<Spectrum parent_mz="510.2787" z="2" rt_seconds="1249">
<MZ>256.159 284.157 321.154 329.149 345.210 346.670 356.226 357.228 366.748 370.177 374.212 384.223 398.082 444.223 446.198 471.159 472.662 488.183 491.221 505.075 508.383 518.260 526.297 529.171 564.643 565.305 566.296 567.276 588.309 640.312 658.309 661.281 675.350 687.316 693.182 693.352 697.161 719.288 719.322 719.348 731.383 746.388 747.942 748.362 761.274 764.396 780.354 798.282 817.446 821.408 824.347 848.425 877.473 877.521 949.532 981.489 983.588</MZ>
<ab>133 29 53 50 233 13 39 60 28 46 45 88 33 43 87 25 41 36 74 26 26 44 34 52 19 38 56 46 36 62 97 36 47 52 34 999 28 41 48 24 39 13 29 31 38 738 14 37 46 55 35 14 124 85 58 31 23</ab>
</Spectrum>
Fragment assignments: y3 = 345.210 | y5 = 565.305 | y7 = 693.352 | y8 = 764.396 | y9 = 877.473 | b5 = 384.223 | b8 = 675.350 | y8-18 = 746.388 | a5 = 356.226
ID: AALAGAGYPTK - high, 99%
Modified residues: none
Formula: C46H74N12O14
Mass error: -1.9 ppm
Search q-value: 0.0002
Source protein: Major facilitator superfamily transporter (CCNA_00025, A0A0H3C3L7)
Measured neutral mass: 1018.543 Da

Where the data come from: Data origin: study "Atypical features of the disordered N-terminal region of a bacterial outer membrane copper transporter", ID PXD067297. The origin of the sample is Caulobacter vibrioides NA1000. The sample: strain: NA1000; medium: PYE. Enzyme used for proteolysis: trypsin. Data acquired on timsTOF Pro.